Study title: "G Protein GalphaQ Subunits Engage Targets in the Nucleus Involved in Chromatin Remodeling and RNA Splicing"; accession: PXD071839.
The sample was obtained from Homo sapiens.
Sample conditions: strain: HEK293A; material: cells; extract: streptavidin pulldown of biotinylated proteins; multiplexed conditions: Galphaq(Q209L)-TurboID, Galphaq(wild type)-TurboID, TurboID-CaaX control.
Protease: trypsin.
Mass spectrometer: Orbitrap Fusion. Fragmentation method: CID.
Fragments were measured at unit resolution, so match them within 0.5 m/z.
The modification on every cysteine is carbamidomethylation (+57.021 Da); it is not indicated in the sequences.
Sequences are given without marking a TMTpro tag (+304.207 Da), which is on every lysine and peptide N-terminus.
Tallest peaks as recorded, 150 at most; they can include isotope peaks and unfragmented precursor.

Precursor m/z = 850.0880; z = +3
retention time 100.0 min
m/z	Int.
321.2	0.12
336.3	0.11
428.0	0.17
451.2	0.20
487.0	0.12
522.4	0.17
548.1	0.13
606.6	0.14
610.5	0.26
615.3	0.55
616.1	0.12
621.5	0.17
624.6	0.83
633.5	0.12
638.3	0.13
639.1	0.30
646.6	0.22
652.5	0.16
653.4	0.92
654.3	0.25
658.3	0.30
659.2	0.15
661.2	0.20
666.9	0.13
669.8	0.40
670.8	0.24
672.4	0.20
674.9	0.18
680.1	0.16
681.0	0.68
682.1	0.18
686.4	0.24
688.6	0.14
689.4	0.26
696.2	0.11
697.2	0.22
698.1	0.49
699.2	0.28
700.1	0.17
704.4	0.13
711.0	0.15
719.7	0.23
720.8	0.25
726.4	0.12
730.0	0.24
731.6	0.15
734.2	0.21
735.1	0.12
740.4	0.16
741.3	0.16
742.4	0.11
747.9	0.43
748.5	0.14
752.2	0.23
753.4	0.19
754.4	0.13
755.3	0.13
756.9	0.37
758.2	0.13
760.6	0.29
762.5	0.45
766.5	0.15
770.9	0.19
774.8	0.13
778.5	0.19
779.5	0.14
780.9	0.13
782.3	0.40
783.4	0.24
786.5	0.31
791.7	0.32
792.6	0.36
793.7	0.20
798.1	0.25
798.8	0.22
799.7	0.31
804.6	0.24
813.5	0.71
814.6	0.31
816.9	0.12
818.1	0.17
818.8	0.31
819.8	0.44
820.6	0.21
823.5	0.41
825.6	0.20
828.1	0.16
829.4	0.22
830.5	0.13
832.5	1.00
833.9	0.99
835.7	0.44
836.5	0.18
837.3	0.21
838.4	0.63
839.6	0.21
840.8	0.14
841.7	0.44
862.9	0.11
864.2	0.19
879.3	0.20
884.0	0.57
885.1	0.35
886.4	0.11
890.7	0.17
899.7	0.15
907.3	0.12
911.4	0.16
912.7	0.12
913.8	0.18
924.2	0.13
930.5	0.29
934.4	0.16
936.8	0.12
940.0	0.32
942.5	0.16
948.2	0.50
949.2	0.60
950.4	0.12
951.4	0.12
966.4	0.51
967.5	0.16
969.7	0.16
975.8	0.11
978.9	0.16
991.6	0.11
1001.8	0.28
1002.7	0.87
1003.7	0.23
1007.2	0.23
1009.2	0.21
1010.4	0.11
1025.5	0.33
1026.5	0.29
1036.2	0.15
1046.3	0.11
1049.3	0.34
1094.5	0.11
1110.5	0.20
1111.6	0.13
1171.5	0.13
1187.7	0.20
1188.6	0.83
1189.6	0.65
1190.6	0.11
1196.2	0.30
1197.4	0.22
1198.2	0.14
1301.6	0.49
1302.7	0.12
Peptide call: SSLCVN[Deamidated]GSHIYNEEPQGPVR - good, 95%
Explained intensity: 23% | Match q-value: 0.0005 | Taxon: Homo sapiens | Neutral mass: 2547.242 Da | Order not fixed by the main ion series: S1-L3, C4-N6, G7-S8, P15-V19
Fragment assignments:
ion	m/z
y_6	653.4
y_7	782.3
y_8	911.4
y_9	1025.5
y_10	1188.6
y_11	1301.6
y_14++	791.7
y_17++	978.9
b_6	966.4
b_8	1110.5
b_9++	624.6
b_10++	681.0
b_11++	762.5
b_12++	819.8
b_13++	884.0
b_19++	1187.7
y_6 isotope	654.3
y_7 isotope	783.4
b_6 isotope	967.5
b_8 isotope	1111.6
y_10 isotope	1189.6
y_11 isotope	1302.7